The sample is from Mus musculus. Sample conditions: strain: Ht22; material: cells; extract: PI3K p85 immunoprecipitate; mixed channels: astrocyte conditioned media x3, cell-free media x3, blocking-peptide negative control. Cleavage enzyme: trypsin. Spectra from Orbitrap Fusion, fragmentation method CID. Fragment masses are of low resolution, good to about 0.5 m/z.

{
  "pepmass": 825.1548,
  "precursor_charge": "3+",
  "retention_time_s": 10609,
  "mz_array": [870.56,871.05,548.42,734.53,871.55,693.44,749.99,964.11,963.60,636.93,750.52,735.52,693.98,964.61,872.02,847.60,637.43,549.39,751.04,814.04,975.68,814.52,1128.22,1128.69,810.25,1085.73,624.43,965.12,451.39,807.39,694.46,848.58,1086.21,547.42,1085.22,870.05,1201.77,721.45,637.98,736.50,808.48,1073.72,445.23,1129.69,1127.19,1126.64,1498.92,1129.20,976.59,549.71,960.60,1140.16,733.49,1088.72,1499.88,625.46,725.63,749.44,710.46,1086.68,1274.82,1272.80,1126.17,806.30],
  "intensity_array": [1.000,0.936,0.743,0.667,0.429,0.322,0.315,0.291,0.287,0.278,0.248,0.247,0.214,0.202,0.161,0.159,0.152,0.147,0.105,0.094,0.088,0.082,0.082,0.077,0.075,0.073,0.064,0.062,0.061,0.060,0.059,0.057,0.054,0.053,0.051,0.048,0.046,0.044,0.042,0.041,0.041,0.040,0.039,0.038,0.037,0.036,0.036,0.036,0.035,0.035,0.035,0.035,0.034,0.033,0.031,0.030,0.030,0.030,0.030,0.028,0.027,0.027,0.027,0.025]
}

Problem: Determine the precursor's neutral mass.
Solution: 2472.443 Da. Working: subtract the proton mass 1.00728 from the m/z, then multiply by 3.

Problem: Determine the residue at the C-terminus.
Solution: Lysine (K)

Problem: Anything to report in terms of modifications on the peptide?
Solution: Yes, an iTRAQ 8-plex tag on the N-terminus and an iTRAQ 8-plex tag on K16.

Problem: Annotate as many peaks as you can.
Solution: 451.39: y1, 548.42: y2, 734.53: y3, 847.60: y4, 975.68: y5, 1088.72: y6, 547.42: b2, 960.60: b6, 1073.72: b7, 693.44: b10^2+, 1498.92: b11, 749.99: b11^2+, 814.04: b12^2+, 870.56: b13^2+, 963.60: b14^2+, 636.93: y8^2+ or b9^2+, 549.39: y2 13C, 735.52: y3 13C, 848.58: y4 13C, 976.59: y5 13C, 1499.88: b11 13C

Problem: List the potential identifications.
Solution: [+304.2054]-LEDVAQLQALLQIWPK[+304.2054]
Confidence in the match: very strong
Alternative assignments: none

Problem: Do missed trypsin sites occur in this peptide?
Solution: No missed sites.

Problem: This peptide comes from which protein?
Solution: Phosphatidylinositol 4,5-bisphosphate 3-kinase catalytic subunit beta isoform (Pik3cb, Q8BTI9), residues 579 to 594.

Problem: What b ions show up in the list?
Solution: b2, b6, b7, b10, b11, b12, b13 and b14.